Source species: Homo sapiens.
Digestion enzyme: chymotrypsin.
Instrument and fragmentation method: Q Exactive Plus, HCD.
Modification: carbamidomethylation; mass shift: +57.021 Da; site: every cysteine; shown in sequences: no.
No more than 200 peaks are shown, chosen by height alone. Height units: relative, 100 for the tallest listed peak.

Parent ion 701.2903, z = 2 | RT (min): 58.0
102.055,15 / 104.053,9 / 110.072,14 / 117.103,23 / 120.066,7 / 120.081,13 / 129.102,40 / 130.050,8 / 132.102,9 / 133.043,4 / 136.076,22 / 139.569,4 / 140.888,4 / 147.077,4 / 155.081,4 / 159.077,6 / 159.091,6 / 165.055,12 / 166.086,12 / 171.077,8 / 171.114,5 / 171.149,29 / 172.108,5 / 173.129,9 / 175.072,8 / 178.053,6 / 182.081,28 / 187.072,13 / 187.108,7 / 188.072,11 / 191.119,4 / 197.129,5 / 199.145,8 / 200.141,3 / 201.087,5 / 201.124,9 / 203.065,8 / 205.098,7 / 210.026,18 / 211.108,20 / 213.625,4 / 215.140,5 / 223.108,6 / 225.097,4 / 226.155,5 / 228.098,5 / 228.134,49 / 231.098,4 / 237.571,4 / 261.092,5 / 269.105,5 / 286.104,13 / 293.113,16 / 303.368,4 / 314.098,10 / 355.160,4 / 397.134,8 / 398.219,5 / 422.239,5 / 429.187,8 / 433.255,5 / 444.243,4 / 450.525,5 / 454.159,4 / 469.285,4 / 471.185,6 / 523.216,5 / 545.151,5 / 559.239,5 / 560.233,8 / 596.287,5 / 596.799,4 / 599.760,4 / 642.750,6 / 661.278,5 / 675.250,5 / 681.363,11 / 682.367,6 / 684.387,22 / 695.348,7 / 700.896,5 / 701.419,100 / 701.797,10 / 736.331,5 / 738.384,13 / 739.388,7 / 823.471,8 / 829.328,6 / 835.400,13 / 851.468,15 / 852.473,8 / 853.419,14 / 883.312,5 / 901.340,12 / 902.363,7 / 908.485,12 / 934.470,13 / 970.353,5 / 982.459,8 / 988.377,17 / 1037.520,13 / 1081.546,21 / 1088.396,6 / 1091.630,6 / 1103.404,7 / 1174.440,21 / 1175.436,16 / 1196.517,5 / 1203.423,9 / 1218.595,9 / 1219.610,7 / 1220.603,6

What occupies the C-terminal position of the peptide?
The residue is tryptophan (W).

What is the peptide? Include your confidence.
VQADSPEDMHSW
Certainty: 99%

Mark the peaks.
y1+ 205.10; y3+ 429.19; y4+ 560.23; y5+ 675.25; y7+ 901.34; y8+ 988.38; y9+ 1103.40; y10+ 1174.44; b2+ 228.13; y8-H2O+ 970.35; y11-H2O++ 642.75; b2-NH3+ 211.11; a2+ 200.14; immonium E 102.06; immonium M 104.05; immonium H 110.07; immonium W 159.09; y10+ isotope 1175.44

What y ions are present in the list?
y1, y3, y4, y5, y7, y8, y9 and y10.

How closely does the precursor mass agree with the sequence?
m/z (calc) = 701.2906; error = -0.5 ppm.

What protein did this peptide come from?
Pleckstrin homology domain-containing family A member 2 (PLEKHA2, Q9HB19), residues 278 to 289.

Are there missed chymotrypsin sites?
Missed sites: 0.